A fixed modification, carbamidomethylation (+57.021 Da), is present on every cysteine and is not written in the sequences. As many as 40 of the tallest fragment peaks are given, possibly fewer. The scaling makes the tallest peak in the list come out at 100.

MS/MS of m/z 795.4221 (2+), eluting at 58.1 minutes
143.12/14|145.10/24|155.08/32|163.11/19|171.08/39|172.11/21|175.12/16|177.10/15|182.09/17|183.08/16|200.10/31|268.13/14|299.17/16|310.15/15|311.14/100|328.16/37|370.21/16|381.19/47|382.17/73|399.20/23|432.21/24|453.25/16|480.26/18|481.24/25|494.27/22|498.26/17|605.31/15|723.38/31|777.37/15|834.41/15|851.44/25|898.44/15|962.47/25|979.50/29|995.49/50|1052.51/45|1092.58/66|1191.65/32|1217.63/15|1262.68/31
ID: QAQAVLQQTQLSM(ox)K [near certain]
Calculated monoisotopic mass: 1588.8243 Da
Precursor error: +3.4 ppm
Bonds covered: 9 of 13
Protein match: Collagen alpha-3(V) chain (COL5A3, P25940)
Position in protein: 465-478
Species: Homo sapiens
Peptide ends: one end was not made by the enzyme
Order not fixed by the main ion series: Q1-A2, T9-Q10, S12-K14
What each peak is:
143.12/14 (?)|145.10/24 (?)|155.08/32 (?)|163.11/19 (?)|171.08/39 (?)|172.11/21 (a(2)+)|175.12/16 (?)|177.10/15 (?)|182.09/17 (b(2)-H2O+)|183.08/16 (b(2)-NH3+)|200.10/31 (b(2)+)|268.13/14 (?)|299.17/16 (internal-QAV)|310.15/15 (b(3)-H2O+)|311.14/100 (b(3)-NH3+)|328.16/37 (b(3)+)|370.21/16 (internal-LQQ)|381.19/47 (y(3)+)|382.17/73 (b(4)-NH3+)|399.20/23 (b(4)+)|432.21/24 (?)|453.25/16 (?)|480.26/18 (b(5)-H2O+)|481.24/25 (b(5)-NH3+)|494.27/22 (y(4)+)|498.26/17 (b(5)+)|605.31/15 (y(5)-NH3+)|723.38/31 (y(6)+)|777.37/15 (?)|834.41/15 (y(7)-NH3+)|851.44/25 (y(7)+)|898.44/15 (?)|962.47/25 (y(8)-NH3+)|979.50/29 (y(8)+)|995.49/50 (?)|1052.51/45 (?)|1092.58/66 (y(9)+)|1191.65/32 (y(10)+)|1217.63/15 (?)|1262.68/31 (y(11)+)

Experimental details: The sample under study is from Homo sapiens. Proteins were cut into peptides with trypsin. Instrument: Orbitrap Fusion Lumos (fragmentation by HCD).